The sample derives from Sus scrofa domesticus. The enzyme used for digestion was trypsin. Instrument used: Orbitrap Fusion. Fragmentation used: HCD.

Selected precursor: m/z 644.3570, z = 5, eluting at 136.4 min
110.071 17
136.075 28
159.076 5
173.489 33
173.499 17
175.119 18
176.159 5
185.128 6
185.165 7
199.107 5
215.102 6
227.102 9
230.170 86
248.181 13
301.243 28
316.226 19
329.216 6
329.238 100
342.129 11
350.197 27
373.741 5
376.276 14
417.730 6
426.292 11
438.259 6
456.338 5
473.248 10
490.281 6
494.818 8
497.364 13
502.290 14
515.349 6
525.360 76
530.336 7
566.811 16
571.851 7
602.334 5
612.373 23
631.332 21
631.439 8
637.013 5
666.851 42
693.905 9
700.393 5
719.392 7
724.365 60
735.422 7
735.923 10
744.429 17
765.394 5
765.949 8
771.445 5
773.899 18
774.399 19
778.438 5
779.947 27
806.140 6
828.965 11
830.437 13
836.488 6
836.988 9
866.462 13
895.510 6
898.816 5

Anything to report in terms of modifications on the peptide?
Yes. Present: a TMT 6/10/11-plex tag on the N-terminus, a TMT 6/10/11-plex tag on K7 and a TMT 6/10/11-plex tag on K21.

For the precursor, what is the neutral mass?
3216.749 Da; that is (m/z − 1.00728) times 5.

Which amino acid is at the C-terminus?
That is arginine (R).

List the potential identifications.
[+229.1629]-VPVPEDK[+229.1629]YTALVDAEEQEDVK[+229.1629]R (0.99)

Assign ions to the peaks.
136.08 -> imm. Y; 175.12 -> y1; 185.13 -> int. AL; 199.11 -> int. PE-CO; 215.10 -> int. VD; 227.10 -> int. PE; 230.17 -> whole tag; 301.24 -> a1; 316.23 -> y3²⁺; 329.24 -> b1; 342.13 -> int. PED; 373.74 -> y4²⁺; 426.29 -> b2; 438.26 -> y5²⁺; 497.36 -> a3; 502.29 -> y6²⁺; 515.35 -> y2-NH3; 525.36 -> b3; 566.81 -> y7²⁺; 602.33 -> int. EDK[+229.1629]; 612.37 -> b7²⁺; 631.33 -> y8²⁺; 631.44 -> y3; 666.85 -> y9²⁺; 693.91 -> b8²⁺; 724.37 -> y10²⁺; 735.42 -> b9-H2O²⁺; 735.92 -> b9-H2O²⁺ iso1; 744.43 -> b9²⁺; 765.39 -> int. EDK[+229.1629]Y; 773.90 -> y11²⁺; 774.40 -> y11²⁺ iso1; 779.95 -> b10²⁺; 830.44 -> y12²⁺; 836.49 -> b11²⁺; 836.99 -> b11²⁺ iso1; 895.51 -> int. PVPEDK[+229.1629]

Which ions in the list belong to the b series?
b1, b2, b3, b7, b8, b9, b10 and b11.